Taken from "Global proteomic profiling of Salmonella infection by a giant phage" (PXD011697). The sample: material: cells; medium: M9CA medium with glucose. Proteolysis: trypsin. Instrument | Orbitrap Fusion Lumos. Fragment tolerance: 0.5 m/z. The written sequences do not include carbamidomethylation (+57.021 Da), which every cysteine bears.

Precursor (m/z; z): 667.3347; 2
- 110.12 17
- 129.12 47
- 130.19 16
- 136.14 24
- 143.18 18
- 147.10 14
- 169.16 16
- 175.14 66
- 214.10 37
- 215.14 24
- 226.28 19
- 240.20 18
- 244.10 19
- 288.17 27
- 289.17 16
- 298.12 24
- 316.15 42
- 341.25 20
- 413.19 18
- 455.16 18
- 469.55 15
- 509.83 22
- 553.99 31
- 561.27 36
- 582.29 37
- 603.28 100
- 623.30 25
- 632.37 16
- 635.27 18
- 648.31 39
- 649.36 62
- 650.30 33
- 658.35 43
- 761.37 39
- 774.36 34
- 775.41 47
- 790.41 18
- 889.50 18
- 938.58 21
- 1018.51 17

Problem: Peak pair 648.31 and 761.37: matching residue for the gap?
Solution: Gap: 113.06 | Match: leucine or isoleucine (L/I) | Residue mass: 113.08

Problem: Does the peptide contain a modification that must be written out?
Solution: No modifications to list.

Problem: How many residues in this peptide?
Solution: Residues: 12.

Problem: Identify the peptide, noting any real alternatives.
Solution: EADEKLSGELSR
Conf.: 0.99

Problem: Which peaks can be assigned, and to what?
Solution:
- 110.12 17 [none]
- 129.12 47 [none]
- 130.19 16 [none]
- 136.14 24 [none]
- 143.18 18 [none]
- 147.10 14 [none]
- 169.16 16 [none]
- 175.14 66 [y1]
- 214.10 37 [none]
- 215.14 24 [none]
- 226.28 19 [none]
- 240.20 18 [none]
- 244.10 19 [y2-18]
- 288.17 27 [a3]
- 289.17 16 [none]
- 298.12 24 [b3-18]
- 316.15 42 [b3]
- 341.25 20 [none]
- 413.19 18 [none]
- 455.16 18 [none]
- 469.55 15 [none]
- 509.83 22 [y9^2+]
- 553.99 31 [none]
- 561.27 36 [y5]
- 582.29 37 [none]
- 603.28 100 [y11^2+]
- 623.30 25 [none]
- 632.37 16 [none]
- 635.27 18 [none]
- 648.31 39 [y6]
- 649.36 62 [none]
- 650.30 33 [none]
- 658.35 43 [p-18^2+]
- 761.37 39 [y7]
- 774.36 34 [none]
- 775.41 47 [none]
- 790.41 18 [none]
- 889.50 18 [y8]
- 938.58 21 [none]
- 1018.51 17 [y9]

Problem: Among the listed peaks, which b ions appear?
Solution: b3.

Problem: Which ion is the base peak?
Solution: m/z 603.28 corresponds to y11^2+, i.e. the last 11 residues (ADEKLSGELSR), charge 2+.